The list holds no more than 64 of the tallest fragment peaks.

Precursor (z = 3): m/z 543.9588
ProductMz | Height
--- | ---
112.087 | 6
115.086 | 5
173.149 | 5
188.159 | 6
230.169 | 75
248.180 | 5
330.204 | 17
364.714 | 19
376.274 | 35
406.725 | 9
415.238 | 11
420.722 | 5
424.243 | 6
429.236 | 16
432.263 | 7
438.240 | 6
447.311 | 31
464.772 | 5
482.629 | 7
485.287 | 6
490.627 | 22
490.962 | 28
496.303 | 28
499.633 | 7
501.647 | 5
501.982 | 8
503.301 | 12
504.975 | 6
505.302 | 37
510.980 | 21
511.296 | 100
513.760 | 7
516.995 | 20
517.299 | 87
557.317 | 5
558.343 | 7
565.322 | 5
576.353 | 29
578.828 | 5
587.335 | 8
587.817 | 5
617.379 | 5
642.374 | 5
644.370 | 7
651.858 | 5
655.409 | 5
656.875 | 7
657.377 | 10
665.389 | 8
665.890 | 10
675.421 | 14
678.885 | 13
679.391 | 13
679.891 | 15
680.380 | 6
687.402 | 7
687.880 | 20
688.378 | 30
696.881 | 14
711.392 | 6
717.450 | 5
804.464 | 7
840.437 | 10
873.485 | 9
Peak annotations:
511.296  parent-H3PO4+++
230.169  cleaved tag
376.274  y1+
447.311  y2+
576.353  y3+
364.714  b5-H3PO4++
330.204  b4++
429.236  b6-H3PO4++
675.421  y4+
503.301  b3+
873.485  y6-H3PO4+
804.464  y5+
432.263  b2+
558.343  y3-H2O+
112.087  imm R-NH3
485.287  b3-H2O+
642.374  b4-NH3+
Proposed peptide: [TMT6plex]-TTARS[Phospho]EVEAK[TMT6plex]
Match probability: 99%
Modified residues: a TMT 6/10/11-plex tag on the N-terminus, phosphorylation on S5 and a TMT 6/10/11-plex tag on K10
Chemical formula: C60[13C]8H119N16[15N]2O25P
Mass error: +0.3 ppm
Share of listed intensity explained: 41%
Bonds covered: 8 of 9
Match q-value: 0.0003
Observed mass: 1628.855 Da

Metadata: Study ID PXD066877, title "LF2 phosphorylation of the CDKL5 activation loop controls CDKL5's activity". Source species: Chlamydomonas reinhardtii. Conditions of this sample: method: TMT 6-plex, Q Exactive Plus. The digesting enzyme was trypsin. Fragmentation technique: HCD.